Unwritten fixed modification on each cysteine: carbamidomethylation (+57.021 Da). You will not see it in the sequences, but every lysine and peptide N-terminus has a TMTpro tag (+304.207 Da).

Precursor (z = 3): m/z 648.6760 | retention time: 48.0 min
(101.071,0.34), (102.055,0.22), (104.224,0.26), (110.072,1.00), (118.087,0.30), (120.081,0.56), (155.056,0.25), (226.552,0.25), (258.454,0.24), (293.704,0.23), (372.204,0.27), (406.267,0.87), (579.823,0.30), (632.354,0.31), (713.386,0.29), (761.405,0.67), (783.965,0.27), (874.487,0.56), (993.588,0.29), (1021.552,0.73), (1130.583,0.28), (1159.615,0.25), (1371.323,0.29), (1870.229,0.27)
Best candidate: TPEELFHPLGADSQV
ID confidence: very high, 99%
Precursor mass error: +5.2 ppm
Explained intensity: 63%
Bonds covered: 7 of 14
Source protein: Solute carrier family 2, facilitated glucose transporter member 1 (Slc2a1, P17809)
Order not shown by the fragments: P2-E3, H7-G10, A11-Q14
Marked peaks:
(101.071,0.34) imm(Q), (102.055,0.22) imm(E), (104.224,0.26) ?, (110.072,1.00) imm(H), (118.087,0.30) y1, (120.081,0.56) imm(F), (155.056,0.25) ?, (226.552,0.25) ?, (258.454,0.24) ?, (293.704,0.23) ?, (372.204,0.27) ?, (406.267,0.87) b1, (579.823,0.30) ?, (632.354,0.31) b3, (713.386,0.29) b10^2, (761.405,0.67) b4, (783.965,0.27) ?, (874.487,0.56) b5, (993.588,0.29) ?, (1021.552,0.73) b6, (1130.583,0.28) ?, (1159.615,0.25) ?, (1371.323,0.29) ?, (1870.229,0.27) ?

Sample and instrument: Sample species: Mus musculus. Experimental condition: material: medial prefrontal cortex. Proteins were proteolysed with trypsin. Note that the instrument was Orbitrap Fusion Lumos.